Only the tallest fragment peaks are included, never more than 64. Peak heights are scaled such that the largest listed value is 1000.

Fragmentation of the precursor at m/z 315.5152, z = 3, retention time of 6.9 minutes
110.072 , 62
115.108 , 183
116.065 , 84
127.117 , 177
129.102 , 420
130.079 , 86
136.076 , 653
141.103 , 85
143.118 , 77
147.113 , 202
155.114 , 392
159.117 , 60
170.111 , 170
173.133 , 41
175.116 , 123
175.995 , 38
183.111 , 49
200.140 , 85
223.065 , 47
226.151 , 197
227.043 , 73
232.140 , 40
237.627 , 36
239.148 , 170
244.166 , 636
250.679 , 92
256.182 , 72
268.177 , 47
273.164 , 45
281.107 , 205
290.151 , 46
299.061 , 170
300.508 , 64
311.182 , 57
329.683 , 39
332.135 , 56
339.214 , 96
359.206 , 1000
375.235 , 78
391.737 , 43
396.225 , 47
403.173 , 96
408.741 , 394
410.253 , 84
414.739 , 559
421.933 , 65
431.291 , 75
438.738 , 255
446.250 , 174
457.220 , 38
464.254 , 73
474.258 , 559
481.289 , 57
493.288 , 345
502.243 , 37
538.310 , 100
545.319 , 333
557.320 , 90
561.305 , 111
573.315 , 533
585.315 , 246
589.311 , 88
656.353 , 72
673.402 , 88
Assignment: [Carbamidomethyl]-AVRPGYPK
Est. probability: 0.85
PTMs: carbamidomethylation on the N-terminus; Chemical formula: C43H69N13O11; Calculated mass: 943.5240 Da; Share of listed intensity explained: 36%; Backbone bonds with an ion: 7 of 7; Order not shown by the fragments: none
Assigned peaks:
| m/z | ion |
|---|---|
| 147.113 | y1 |
| 244.166 | y2 |
| 464.254 | y4 |
| 561.305 | y5 |
| 359.206 | y6^2 |
| 408.741 | y7^2 |
| 481.289 | b4 |
| 538.310 | b5 |
| 129.102 | y1-H2O |
| 232.140 | b4-H2O^2 |
| 200.140 | a2 |
| 311.182 | internal RPG |
| 410.253 | internal VRPG |
| 136.076 | imm Y |

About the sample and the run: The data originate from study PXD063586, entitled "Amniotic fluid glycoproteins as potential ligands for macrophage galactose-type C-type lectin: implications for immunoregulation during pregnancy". Source species: Homo sapiens. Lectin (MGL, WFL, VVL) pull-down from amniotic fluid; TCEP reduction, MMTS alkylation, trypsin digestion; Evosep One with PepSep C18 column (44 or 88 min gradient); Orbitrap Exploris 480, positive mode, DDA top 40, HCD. Sample conditions: material: amniotic fluid. Proteins were cut into peptides with trypsin. Measurements were performed with Orbitrap Exploris 480 as the instrument.